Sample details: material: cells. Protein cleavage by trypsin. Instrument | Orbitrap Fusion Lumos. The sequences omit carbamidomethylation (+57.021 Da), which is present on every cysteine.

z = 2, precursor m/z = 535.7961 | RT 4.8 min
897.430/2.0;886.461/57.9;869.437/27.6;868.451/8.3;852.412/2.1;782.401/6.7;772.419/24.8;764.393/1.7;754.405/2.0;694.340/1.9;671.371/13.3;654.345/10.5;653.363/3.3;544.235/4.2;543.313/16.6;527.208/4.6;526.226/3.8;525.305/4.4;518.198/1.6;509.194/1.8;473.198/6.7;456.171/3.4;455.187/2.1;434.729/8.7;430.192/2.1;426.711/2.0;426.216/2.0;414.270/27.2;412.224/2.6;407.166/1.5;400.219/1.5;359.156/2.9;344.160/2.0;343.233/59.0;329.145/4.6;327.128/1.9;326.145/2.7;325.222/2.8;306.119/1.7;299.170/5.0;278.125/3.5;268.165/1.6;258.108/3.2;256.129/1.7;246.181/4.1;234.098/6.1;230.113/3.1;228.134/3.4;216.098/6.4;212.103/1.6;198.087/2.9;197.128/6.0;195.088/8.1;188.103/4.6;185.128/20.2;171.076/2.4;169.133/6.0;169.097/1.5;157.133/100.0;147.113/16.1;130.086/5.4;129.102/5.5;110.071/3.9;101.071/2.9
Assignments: 157.133 a2+, 343.233 y3+, 886.461 y8+, 869.437 y8-NH3+, 414.270 y4+, 772.419 y7+, 185.128 b2+, 543.313 y5+, 147.113 y1+, 671.371 y6+, 654.345 y6-NH3+, 434.729 y8-H2O++, 868.451 y8-H2O+, 473.198 internal NTQE, 216.098 internal NT, 169.133 internal PV-CO, 197.128 internal PV, 129.102 y1-H2O+, 130.086 y1-NH3+, 299.170 b3+, 188.103 internal NT-CO, 329.145 internal QEA, 525.305 y5-H2O+, 246.181 y2+, 228.134 internal IN, 653.363 y6-H2O+, 258.108 internal QE, 230.113 internal TQ, 198.087 internal NT-H2O, 359.156 internal TQE, 101.071 immonium Q, 325.222 y3-H2O+, 430.192 internal TQEA, 754.405 y7-H2O+, 212.103 internal TQ-H2O, 268.165 internal APV, 400.219 b4+, 169.097 internal AP
Best hit: AINTQEAPVK (confidence 99%)
PTMs: none
Theoretical neutral mass: 1069.5768 Da
Matched intensity: 86%
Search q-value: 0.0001
Residues whose order the peaks leave open: A1-I2